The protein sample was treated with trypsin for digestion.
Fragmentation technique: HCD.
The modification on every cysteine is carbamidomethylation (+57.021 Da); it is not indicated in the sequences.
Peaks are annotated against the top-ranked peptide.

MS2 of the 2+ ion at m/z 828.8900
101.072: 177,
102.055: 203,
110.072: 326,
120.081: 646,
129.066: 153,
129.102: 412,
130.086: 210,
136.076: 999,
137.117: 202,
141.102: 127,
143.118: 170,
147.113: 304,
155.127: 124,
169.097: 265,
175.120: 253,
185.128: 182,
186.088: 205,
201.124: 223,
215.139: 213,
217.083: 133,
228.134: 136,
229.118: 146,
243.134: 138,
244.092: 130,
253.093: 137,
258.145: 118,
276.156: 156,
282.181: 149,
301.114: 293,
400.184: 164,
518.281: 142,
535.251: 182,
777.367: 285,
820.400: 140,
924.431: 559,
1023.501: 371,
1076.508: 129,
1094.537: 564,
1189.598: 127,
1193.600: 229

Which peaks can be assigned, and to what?
y1 +K 147.11
y2 +E 276.16
y4 +LQ[Deamidated] 518.28
y7 +GSD 777.37
y8 +F 924.43
y9 +V 1023.50
y10 +A 1094.54
y11 +V 1193.60
y1-H2O 129.10
y1-NH3 130.09
y2-H2O 258.15
GQ internal 186.09
DL-CO internal 201.12
LQ[Deamidated]-CO internal 215.14
QV internal 228.13
DL internal 229.12
LQ[Deamidated] internal 243.13
DGQ internal 301.11
DGQV internal 400.18
immonium Q 101.07
immonium E 102.06
immonium F 120.08
immonium Y 136.08

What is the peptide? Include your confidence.
YDGQVAVFGSDLQ[Deamidated]EK
Conf.: near certain
Other possibilities: none close

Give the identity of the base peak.
Peak at m/z 136.076, assigned immonium Y: the immonium ion of tyrosine.

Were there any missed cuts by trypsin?
No site was missed.